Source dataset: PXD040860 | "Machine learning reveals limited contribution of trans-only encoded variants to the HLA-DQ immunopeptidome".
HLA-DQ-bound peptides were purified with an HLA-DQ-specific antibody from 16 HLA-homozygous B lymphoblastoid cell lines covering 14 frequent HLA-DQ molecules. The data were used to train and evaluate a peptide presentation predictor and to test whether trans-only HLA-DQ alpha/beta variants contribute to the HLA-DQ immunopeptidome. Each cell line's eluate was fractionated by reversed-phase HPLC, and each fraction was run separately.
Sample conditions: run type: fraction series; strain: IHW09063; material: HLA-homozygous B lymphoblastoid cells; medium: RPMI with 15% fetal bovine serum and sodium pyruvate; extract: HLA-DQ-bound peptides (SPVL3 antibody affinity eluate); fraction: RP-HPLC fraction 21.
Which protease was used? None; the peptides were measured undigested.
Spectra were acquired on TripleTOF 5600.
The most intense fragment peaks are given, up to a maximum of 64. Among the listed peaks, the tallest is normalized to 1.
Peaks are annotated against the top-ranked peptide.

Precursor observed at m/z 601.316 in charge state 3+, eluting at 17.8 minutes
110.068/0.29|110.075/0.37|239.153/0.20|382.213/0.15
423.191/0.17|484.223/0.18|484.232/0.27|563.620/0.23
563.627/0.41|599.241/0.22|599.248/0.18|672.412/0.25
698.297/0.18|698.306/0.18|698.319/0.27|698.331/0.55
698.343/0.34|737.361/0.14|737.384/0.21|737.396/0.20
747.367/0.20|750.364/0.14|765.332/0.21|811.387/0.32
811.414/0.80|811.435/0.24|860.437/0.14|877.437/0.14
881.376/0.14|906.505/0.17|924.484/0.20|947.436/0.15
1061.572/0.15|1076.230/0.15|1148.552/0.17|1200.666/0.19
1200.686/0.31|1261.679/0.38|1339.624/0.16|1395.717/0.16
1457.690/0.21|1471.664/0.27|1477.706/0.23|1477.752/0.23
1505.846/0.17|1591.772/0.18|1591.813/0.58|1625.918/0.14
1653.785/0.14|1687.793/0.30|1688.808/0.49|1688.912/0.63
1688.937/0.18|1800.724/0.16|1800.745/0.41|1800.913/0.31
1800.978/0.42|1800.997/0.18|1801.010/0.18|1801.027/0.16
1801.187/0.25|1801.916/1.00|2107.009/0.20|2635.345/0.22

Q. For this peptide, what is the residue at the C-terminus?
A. The residue is glycine (G).

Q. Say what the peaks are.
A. 110.068 -> H immonium, 484.223 -> y4, 563.620 -> y15(3+), 599.248 -> y5, 698.319 -> y6, 811.414 -> y7, 860.437 -> b8-18, 906.505 -> y8-18, 924.484 -> y8, 1061.572 -> y9, 1148.552 -> y10, 1261.679 -> y11, 1477.752 -> y13, 1591.772 -> y14, 1688.808 -> y15, 1801.916 -> parent

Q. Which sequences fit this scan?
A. IPNSELSHLIVDDRHG (prob. 99%)